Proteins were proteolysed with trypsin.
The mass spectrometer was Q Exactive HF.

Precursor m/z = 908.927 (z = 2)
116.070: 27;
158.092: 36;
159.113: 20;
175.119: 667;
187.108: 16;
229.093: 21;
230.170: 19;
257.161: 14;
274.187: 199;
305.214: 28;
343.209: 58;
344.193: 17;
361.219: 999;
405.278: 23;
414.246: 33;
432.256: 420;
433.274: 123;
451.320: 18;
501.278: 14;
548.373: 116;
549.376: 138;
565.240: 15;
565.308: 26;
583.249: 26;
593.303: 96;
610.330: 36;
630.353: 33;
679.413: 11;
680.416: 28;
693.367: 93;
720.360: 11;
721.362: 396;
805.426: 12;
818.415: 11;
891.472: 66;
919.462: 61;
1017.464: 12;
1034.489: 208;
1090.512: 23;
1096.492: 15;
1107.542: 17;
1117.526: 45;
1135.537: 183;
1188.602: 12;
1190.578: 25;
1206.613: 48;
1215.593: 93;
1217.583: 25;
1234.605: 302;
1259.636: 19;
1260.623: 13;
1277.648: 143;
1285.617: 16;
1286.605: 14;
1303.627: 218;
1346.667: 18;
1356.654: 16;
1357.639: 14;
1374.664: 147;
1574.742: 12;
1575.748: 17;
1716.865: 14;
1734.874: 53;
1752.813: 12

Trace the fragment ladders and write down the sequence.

The 2+ precursor ion, m/z 908.927, has neutral mass 1815.839 Da.

We read the y series from the C-terminus, starting from water plus a proton (19.018):
y1 175.119: +156.101 = R
y2 274.187: +99.068 = V
y3 361.219: +87.032 = S
y4 432.256: +71.037 = A
y5 583.249: +150.993 = C(+47.98)
y? 1096.492: +513.243 = a gap (residues unknown)
From the last y ion to the intact peptide (MH+): 720.35 = a gap (residues unknown)

The b ladder begins at 1.007 (a proton) and is read from the N-terminus:
b1 433.274: +432.267 = Q with the terminal +304.21
b2 593.303: +160.029 = C(+57.02)
b3 721.362: +128.059 = Q
b4 818.415: +97.053 = P
b5 919.462: +101.047 = T
b6 1034.489: +115.027 = D
b7 1135.537: +101.048 = T
b8 1234.605: +99.068 = V

Answer: the peptide is [TMTpro]-QC[Carbamidomethyl]QPTDTVC[Trioxidation]ASVR, with calculated mass 1815.842 Da.

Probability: 90%
Peaks accounted for: y1-17 (158.092), internal-SV-28 (159.113), y1 (175.119), internal-SV (187.108), y2-17 (257.161), y2 (274.187), tag ion (305.214), y3-18 (343.209), y3-17 (344.193), y3 (361.219), a1 (405.278), y4-18 (414.246), y4 (432.256), b1 (433.274), y5-18 (565.240), a2 (565.308), y5 (583.249), b2 (593.303), a3 (693.367), b3 (721.362), b4 (818.415), a5 (891.472), b5 (919.462), b6-17 (1017.464), b6 (1034.489), y10 (1096.492), a7 (1107.542), b7-18 (1117.526), b7 (1135.537), a8 (1206.613), b8-17 (1217.583), b8 (1234.605)